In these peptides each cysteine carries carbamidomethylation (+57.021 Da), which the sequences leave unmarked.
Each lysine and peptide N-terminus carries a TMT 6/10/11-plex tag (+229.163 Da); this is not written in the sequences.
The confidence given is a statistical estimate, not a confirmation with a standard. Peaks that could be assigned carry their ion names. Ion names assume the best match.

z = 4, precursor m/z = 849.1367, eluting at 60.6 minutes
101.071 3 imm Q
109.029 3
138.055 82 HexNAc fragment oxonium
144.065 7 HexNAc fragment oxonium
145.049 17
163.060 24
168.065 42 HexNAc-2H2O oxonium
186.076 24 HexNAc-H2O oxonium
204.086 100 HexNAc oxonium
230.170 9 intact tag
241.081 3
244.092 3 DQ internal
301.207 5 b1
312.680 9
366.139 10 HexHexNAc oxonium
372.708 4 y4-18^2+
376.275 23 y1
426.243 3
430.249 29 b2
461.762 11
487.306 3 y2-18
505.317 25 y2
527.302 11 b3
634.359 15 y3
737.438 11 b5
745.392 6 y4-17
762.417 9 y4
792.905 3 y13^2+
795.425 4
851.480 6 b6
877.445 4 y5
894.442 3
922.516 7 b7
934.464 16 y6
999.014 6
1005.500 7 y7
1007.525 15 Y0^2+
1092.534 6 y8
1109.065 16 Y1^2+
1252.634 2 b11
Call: AEPPLN[Glycan:HexNAc2Hex6]ASAGDQEEK via the M+1 peak 0.90
PTMs: an N-glycan of composition HexNAc2Hex6 on N6; Formula: C132[13C]8H228N22[15N]2O71; Monoisotopic mass: 3391.5177 Da; Matched intensity: 86%; Bond coverage: 13 of 14; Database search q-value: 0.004; Organism: Mus musculus; Precursor neutral mass: 3392.518 Da (M+1 peak); Order taken from the database: P4-L5

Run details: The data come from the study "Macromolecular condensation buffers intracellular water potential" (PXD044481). Derived from Mus musculus. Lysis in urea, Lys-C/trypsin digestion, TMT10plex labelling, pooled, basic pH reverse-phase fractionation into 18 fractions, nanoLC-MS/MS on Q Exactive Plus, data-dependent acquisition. Conditions of this sample: material: primary lung fibroblasts; tmt channels: control, hypoosmotic, hyperosmotic, low temperature, high temperature (duplicates) mixed in one run. Digestion: trypsin. Fragmented using HCD.